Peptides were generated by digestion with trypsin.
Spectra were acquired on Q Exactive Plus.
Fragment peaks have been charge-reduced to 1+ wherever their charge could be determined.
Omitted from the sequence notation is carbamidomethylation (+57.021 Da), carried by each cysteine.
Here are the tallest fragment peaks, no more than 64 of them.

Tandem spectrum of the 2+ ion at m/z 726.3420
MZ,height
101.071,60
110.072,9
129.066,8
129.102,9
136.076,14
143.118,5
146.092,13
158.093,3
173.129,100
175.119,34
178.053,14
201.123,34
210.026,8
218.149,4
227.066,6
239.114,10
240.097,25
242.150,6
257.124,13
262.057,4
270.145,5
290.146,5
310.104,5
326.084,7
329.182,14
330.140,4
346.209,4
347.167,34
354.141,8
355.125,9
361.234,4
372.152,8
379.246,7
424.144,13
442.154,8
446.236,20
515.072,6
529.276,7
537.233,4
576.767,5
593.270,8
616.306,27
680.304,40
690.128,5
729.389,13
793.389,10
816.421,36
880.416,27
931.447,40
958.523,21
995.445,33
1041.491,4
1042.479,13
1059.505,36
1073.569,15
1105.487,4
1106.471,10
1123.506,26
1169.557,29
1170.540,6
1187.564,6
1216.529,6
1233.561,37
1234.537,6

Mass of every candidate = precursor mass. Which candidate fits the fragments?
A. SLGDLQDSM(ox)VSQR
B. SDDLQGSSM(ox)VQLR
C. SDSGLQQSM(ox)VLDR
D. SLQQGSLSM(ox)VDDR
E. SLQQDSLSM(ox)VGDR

The answer is SLQQDSLSM(ox)VGDR, option E.

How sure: 0.99
Fragment ions: a_2 173.129, immonium Q 101.071, y_6 680.304, y_9-CH4SO 931.447, y_11-H2O 1233.561, y_10-CH4SO 1059.505, y_8-CH4SO 816.421, b_2 201.123, y_1 175.119, y_3 347.167, y_9 995.445, y_8 880.416, y_6-CH4SO 616.306, y_10 1123.506, y_4 446.236, b_3 329.182, int QQ 257.124, y_7-CH4SO 729.389, y_10-NH3 1106.471, y_7 793.389, y_5 593.270, int QQD 372.152, y_5-CH4SO 529.276, int LQ 242.150, y_11-NH3 1234.537, y_11-CH4SO 1187.564, y_2 290.146, y_10-H2O 1105.487, y_3-NH3 330.140, y_1-NH3 158.093